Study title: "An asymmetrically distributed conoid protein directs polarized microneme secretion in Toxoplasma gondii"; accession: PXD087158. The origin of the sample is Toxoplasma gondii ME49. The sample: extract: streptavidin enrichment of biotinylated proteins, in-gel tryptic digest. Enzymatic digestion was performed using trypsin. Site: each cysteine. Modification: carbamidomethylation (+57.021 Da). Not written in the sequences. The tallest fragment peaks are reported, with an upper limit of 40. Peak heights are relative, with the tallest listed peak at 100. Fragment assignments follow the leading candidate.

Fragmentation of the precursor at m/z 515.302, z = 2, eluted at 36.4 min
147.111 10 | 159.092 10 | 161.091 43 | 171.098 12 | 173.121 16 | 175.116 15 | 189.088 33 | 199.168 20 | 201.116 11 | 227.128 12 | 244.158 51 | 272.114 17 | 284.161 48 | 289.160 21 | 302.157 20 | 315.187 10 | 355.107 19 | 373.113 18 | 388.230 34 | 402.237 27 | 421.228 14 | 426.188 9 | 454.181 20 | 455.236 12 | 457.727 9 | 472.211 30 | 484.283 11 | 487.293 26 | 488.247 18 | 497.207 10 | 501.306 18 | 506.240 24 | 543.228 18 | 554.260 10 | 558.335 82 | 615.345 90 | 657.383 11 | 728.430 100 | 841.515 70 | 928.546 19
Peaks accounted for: y(1) = 147.11; a(2) = 161.09; b(2) = 189.09; b(3)-H2O = 284.16; y(4) = 402.24; y(5)-NH3 = 484.28; y(5) = 501.31; y(6) = 615.35; y(7) = 728.43; y(8) = 841.52; y(9) = 928.55
Plausible peptides:
- TSLLNVSAPK (prob. 0.99)
Modifications: none | Theoretical neutral mass: 1028.5866 Da | Intensity explained: 45% | Protein's organism: Toxoplasma gondii | Residues whose order the peaks leave open: S7-P9